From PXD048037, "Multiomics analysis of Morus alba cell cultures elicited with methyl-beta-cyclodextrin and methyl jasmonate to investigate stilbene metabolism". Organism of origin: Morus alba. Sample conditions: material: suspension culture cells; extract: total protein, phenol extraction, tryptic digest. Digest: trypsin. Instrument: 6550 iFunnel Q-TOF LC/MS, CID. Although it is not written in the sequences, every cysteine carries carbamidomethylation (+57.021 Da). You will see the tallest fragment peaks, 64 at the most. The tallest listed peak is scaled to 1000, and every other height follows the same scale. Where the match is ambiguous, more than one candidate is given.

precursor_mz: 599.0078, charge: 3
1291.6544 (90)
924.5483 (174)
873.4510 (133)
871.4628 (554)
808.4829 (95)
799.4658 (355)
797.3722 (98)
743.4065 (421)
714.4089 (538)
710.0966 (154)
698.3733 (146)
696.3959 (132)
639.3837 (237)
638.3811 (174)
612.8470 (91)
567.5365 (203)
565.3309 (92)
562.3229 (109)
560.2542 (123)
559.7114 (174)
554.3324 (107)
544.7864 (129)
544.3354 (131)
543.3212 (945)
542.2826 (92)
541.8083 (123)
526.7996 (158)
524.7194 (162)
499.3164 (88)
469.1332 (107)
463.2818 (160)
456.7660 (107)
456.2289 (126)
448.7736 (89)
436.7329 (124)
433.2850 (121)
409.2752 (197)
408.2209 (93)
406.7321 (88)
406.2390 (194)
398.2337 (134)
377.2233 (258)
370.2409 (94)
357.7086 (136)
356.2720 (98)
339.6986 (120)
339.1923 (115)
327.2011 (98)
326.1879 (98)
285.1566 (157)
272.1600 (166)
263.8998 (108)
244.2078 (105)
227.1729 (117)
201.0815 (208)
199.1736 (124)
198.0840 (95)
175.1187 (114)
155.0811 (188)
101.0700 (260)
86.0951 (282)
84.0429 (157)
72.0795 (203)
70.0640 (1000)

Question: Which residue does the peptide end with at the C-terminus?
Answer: Residue: arginine (R).

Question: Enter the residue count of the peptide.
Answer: 17 amino acid residues.

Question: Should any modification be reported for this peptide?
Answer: Modifications to report: none.

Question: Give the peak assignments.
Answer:
y1 175.1187
y5 543.3212
y5++ 272.1600
y7 743.4065
y8 871.4628
b5 499.3164
b7 714.4089
b7++ 357.7086
b8++ 406.2390
b9 924.5483
b10++ 526.7996
b11++ 562.3229
b7-H2O 696.3959
internal PG 155.0811
internal LI 227.1729
imm. P 70.0640
imm. E-H2O 84.0429
imm. L/I 86.0951
imm. Q 101.0700

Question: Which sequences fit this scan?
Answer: KLIGSTNPLQAEPGTIR
Probability correct: 99%
Next best: n/a

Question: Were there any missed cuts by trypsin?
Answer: n = 1; after K1.

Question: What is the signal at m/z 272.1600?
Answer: The signal at m/z 272.1600 corresponds to y5++, namely the last 5 residues (PGTIR), charge 2+.

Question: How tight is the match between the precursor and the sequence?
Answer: Calc. m/z 599.0073, error +0.9 ppm.